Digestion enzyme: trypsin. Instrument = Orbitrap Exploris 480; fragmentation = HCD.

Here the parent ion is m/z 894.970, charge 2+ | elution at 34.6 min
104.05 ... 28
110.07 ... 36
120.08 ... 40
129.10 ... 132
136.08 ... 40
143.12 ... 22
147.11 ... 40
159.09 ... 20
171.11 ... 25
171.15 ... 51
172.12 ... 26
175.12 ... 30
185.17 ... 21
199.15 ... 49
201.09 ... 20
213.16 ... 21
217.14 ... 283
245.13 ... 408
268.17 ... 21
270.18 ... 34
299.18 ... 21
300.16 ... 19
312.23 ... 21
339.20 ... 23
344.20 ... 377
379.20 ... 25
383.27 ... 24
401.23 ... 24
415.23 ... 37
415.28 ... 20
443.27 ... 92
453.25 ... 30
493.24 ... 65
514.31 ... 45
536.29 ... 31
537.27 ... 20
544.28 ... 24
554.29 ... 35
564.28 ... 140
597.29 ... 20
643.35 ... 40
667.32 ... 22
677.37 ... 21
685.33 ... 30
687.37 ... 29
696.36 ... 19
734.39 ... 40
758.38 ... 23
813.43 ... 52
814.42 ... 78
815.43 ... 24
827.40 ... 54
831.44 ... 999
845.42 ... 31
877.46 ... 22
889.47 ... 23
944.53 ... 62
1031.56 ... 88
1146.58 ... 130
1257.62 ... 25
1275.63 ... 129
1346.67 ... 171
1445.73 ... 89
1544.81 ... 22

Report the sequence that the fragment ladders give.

A neutral mass of 1787.925 Da follows from the precursor at m/z 894.970 with charge 2+.

y-ion ladder, read starting at the C-terminus, from H2O plus a proton (19.018):
y1 147.11: +128.09 = K
y3 379.20: +232.09 = possibly M + T (order not shown)
y4 493.24: +114.04 = N
y5 564.28: +71.04 = A
y6 677.37: +113.09 = L/I
y7 734.39: +57.02 = G
y8 831.44: +97.05 = P
y9 944.53: +113.09 = L/I
y10 1031.56: +87.03 = S
y11 1146.58: +115.02 = D
y12 1275.63: +129.05 = E
y13 1346.67: +71.04 = A
y14 1445.73: +99.06 = V
y15 1544.81: +99.08 = V
Last y ion to whole peptide (MH+): 244.12 = possibly F + P, or L/I + M (order not shown)

b ions, from the N-terminus, starting at a proton (1.007):
b2 245.13: +244.12 = possibly F + P, or L/I + M (order not shown)
b3 344.20: +99.07 = V
b4 443.27: +99.07 = V
b5 514.31: +71.04 = A
b6 643.35: +129.04 = E
b7 758.38: +115.03 = D
b8 845.42: +87.04 = S

The steps fix <gap 244.12>VVAEDSLPGLAN<gap 232.09>K, where a mass stands for residues that they leave open. I and L are not distinguished.

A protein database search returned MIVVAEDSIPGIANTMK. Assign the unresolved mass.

244.12 = MI (calculated 244.125)
232.09 = TM (calculated 232.088)
The peptide's calculated mass is 1787.916 Da.

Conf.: 99%
Fragment assignments: 147.11 is y1; 379.20 is y3; 493.24 is y4; 564.28 is y5; 677.37 is y6; 734.39 is y7; 831.44 is y8; 944.53 is y9; 1031.56 is y10; 1146.58 is y11; 1275.63 is y12; 1346.67 is y13; 1445.73 is y14; 1544.81 is y15; 245.13 is b2; 344.20 is b3; 443.27 is b4; 514.31 is b5; 643.35 is b6; 758.38 is b7; 845.42 is b8; 129.10 is y1-H2O; 813.43 is y8-H2O; 814.42 is y8-NH3; 1257.62 is y12-H2O; 827.40 is b8-H2O; 217.14 is a2; 143.12 is internal VA-CO; 171.11 is internal VA; 171.15 is internal VV-CO; 185.17 is internal IV-CO; 199.15 is internal VV; 201.09 is internal AE; 213.16 is internal IV; 268.17 is internal IPG; 270.18 is internal VVA; 300.16 is internal VAE; 312.23 is internal IVV; 339.20 is internal PGIA; 383.27 is internal IVVA; 453.25 is internal PGIAN; 554.29 is internal PGIANT; 104.05 is M immonium